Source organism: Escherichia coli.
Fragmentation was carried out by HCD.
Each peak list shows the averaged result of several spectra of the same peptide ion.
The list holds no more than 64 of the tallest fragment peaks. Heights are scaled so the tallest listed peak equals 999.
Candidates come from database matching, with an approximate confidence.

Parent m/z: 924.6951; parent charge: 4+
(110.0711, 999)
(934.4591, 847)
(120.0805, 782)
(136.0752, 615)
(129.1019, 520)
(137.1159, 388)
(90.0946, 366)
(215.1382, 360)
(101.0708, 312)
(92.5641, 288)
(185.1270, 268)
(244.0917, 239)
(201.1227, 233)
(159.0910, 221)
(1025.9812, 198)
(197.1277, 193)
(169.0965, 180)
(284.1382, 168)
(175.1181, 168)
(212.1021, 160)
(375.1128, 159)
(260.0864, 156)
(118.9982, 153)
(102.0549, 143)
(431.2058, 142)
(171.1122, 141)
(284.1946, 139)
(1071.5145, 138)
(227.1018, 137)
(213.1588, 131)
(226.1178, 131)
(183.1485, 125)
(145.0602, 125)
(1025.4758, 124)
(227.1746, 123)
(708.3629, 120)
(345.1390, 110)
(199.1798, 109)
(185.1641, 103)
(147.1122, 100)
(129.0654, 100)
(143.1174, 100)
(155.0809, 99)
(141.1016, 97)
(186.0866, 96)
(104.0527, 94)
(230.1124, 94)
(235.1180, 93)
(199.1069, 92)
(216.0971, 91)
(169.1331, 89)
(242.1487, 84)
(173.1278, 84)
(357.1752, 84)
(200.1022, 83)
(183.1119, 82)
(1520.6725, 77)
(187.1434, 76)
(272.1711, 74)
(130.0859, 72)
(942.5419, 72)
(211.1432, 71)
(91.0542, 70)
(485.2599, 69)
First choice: SGDDQLVEIIEVPNHPWFVACQFHPEFTSTPR - good
Peak labels:
| m/z | ion |
|---|---|
| 101.0708 | imm Q |
| 102.0549 | imm E |
| 110.0711 | imm H |
| 120.0805 | imm F |
| 145.0602 | b2 |
| 159.0910 | imm W |
| 175.1181 | y1 |
| 260.0864 | b3 |
| 272.1711 | y2 |
| 357.1752 | internal DQL |
| 375.1128 | b4 |
| 431.2058 | internal PWF |
| 485.2599 | internal EIIE |
| 708.3629 | y6 |
| 934.4591 | y8 |
| 1025.4758 | y17(2+) |
| 1025.9812 | y17(2+) isotope |
| 1071.5145 | y9 |